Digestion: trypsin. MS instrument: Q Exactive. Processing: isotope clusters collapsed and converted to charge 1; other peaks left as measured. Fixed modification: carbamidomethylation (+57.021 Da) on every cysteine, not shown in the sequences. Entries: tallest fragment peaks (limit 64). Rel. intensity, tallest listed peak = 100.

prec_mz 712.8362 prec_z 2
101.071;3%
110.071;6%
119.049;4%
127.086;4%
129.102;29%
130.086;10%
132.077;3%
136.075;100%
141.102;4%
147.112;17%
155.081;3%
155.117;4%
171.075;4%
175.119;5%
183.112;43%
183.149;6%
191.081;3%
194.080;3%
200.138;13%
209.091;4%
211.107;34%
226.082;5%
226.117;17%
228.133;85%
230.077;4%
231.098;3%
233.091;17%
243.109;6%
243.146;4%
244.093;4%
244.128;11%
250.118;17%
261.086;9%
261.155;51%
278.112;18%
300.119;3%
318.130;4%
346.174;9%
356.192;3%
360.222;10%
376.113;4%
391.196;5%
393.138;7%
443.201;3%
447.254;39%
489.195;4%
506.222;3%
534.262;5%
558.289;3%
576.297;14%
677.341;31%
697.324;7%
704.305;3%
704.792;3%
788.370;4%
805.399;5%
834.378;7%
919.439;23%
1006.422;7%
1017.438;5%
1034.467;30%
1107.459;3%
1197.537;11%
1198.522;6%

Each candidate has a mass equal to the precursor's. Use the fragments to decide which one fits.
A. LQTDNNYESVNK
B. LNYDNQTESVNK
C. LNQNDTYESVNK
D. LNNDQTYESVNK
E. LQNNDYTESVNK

(B)

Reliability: secure, 99%
Ions assigned:
- immonium Y, 136.075
- b2, 228.133
- y2, 261.155
- y4, 447.254
- b2-NH3, 211.107
- y6, 677.341
- y9, 1034.467
- y1-H2O, 129.102
- y8, 919.439
- NY internal, 278.112
- NY-CO internal, 250.118
- y1, 147.112
- y5, 576.297
- a2, 200.138
- y2-NH3, 244.128
- y10, 1197.537
- y3, 360.222
- y1-NH3, 130.086
- NYD internal, 393.138
- NQ internal, 243.109
- y9-NH3, 1017.438
- b3, 391.196
- y7, 805.399
- TES internal, 318.130
- b4-NH3, 489.195
- y7-NH3, 788.370
- y2-H2O, 243.146
- DN internal, 230.077
- TES-H2O internal, 300.119
- immonium Q, 101.071
- y5-H2O, 558.289
- TE internal, 231.098
- b4, 506.222